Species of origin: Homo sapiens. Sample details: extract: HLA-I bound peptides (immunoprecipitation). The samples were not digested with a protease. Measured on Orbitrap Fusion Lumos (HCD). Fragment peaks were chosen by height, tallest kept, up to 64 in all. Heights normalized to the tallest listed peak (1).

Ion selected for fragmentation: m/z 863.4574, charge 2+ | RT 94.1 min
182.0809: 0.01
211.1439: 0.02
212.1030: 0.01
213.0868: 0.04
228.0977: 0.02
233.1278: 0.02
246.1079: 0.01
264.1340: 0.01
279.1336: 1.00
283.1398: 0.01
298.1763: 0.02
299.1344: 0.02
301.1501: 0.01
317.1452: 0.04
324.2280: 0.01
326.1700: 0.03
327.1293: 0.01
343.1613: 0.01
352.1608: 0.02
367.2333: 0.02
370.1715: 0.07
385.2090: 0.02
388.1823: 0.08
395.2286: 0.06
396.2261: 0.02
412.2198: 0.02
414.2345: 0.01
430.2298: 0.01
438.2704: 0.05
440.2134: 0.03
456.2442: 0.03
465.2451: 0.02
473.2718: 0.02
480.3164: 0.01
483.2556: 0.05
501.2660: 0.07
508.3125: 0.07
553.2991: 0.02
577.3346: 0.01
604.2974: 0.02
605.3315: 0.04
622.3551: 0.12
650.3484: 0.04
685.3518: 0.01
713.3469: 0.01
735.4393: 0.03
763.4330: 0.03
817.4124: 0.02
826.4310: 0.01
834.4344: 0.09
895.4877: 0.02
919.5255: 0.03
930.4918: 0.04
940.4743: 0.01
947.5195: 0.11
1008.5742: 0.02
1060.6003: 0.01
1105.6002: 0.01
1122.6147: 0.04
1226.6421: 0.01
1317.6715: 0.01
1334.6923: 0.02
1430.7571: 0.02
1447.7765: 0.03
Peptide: SSAAALPSPILNPDIPY 99%
Molecular formula: C79H124N18O25
Calculated mass: 1724.8985 Da
Mass error: +1.0 ppm
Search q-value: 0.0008
From protein: Aldehyde dehydrogenase X, mitochondrial (ALDH1B1, P30837)
Protein positions: 20-36
Taxon: Homo sapiens
Order not shown by the fragments: S1-A3, P7-S8, P9-I10, P13-D14
Matched peaks: y1 at 182.0809 | internal-LP at 211.1439 | internal-NP at 212.1030 | internal-PD at 213.0868 | b3-H2O at 228.0977 | b3 at 246.1079 | y2 at 279.1336 | internal-LPS at 298.1763 | b4-H2O at 299.1344 | internal-SAAA at 301.1501 | b4 at 317.1452 | internal-PIL at 324.2280 | internal-PDI at 326.1700 | internal-NPD at 327.1293 | b5-H2O at 370.1715 | b5 at 388.1823 | internal-LPSP at 395.2286 | internal-PILN at 438.2704 | internal-LNPD at 440.2134 | a6 at 473.2718 | b6-H2O at 483.2556 | b6 at 501.2660 | internal-PSPIL at 508.3125 | y5 at 604.2974 | internal-PSPILN at 622.3551 | internal-PILNPD at 650.3484 | b8 at 685.3518 | b10 at 895.4877 | b11 at 1008.5742 | b12 at 1122.6147 | b14-NH3 at 1317.6715 | b14 at 1334.6923 | b15-NH3 at 1430.7571 | b15 at 1447.7765